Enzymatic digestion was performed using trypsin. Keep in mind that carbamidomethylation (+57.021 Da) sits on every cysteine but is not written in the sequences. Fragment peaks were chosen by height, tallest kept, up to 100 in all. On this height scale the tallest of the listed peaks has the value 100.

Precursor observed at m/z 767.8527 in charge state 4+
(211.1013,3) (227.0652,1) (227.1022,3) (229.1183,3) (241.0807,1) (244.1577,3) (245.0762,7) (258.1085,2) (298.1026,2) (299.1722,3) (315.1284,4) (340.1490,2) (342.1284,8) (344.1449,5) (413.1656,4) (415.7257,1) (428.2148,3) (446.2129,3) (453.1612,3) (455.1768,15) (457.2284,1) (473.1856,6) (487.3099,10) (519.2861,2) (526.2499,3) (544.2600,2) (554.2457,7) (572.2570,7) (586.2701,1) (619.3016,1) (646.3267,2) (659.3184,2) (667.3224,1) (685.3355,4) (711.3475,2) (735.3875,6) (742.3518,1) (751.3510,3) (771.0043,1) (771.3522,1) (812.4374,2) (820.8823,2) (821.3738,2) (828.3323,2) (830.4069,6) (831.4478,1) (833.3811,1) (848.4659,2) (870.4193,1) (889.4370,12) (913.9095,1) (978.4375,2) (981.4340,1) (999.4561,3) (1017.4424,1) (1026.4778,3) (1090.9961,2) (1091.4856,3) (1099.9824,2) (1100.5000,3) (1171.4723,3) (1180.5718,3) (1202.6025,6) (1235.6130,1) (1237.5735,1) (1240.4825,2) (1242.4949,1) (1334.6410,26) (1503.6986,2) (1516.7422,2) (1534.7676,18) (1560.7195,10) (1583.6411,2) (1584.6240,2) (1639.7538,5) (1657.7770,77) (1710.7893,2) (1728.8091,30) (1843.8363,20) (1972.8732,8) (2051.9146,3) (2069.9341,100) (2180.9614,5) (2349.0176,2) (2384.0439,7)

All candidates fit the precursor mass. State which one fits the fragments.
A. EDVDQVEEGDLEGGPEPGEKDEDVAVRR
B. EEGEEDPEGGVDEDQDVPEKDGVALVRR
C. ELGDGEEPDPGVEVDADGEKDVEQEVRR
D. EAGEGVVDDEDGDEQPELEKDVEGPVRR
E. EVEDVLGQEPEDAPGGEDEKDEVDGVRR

(E)

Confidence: 99%
Interpreted peaks: 487.3099 = y4, 244.1577 = y4^2, 415.7257 = y7^2, 1202.6025 = y10, 659.3184 = y11^2, 1503.6986 = y13, 1560.7195 = y14, 1657.7770 = y15, 1728.8091 = y16, 1843.8363 = y17, 1972.8732 = y18, 2069.9341 = y19, 1099.9824 = y20^2, 2384.0439 = y22, 229.1183 = b2, 473.1856 = b4, 572.2570 = b5, 685.3355 = b6, 742.3518 = b7, 870.4193 = b8, 999.4561 = b9, 812.4374 = y7-H2O, 1639.7538 = y15-H2O, 820.8823 = y15-NH3^2, 1710.7893 = y16-H2O, 913.9095 = y17-NH3^2, 978.4375 = y18-NH3^2, 2051.9146 = y19-H2O, 1026.4778 = y19-H2O^2, 2180.9614 = y20-H2O, 1090.9961 = y20-H2O^2, 1091.4856 = y20-NH3^2, 340.1490 = b3-H2O, 455.1768 = b4-H2O, 554.2457 = b5-H2O, 667.3224 = b6-H2O, 981.4340 = b9-H2O, 544.2600 = a5, 227.0652 = int(ED-H2O), 227.1022 = int(EP), 245.0762 = int(ED), 258.1085 = int(QE), 299.1722 = int(LGQ), 315.1284 = int(GQE), 342.1284 = int(PED), 344.1449 = int(VED), 413.1656 = int(PEDA), 428.2148 = int(LGQE), 457.2284 = int(EDVL)